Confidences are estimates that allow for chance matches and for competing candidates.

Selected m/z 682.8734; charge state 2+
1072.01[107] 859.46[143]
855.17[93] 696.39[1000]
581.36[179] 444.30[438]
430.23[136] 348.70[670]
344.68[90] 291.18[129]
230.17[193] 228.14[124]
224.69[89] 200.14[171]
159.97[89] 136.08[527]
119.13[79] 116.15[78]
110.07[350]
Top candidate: (+229.16)-LTHDYINLF
Conf.: 90%
Lower-ranked matches: none close
Molecular formula: C62[13C]4H98N13[15N]O17; Theoretical neutral mass: 1363.7339 Da; Bonds covered: 4 of 8; From protein: Mitogen-activated protein kinase kinase kinase 20 (MAP3K20, Q9NYL2); Protein positions: 407-415; Measured neutral mass: 1363.732 Da; Peptide ends: one end was not made by the enzyme
Fragment assignments:
1072.01[107][?] 859.46[143][b5]
855.17[93][?] 696.39[1000][b4]
581.36[179][b3] 444.30[438][b2]
430.23[136][b5++] 348.70[670][b4++]
344.68[90][?] 291.18[129][?]
230.17[193][cleaved tag] 228.14[124][internal IN]
224.69[89][?] 200.14[171][internal IN-CO]
159.97[89][?] 136.08[527][imm(Y)]
119.13[79][?] 116.15[78][?]
110.07[350][imm(H)]

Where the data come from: Sample: Homo sapiens. Cleaved with trypsin.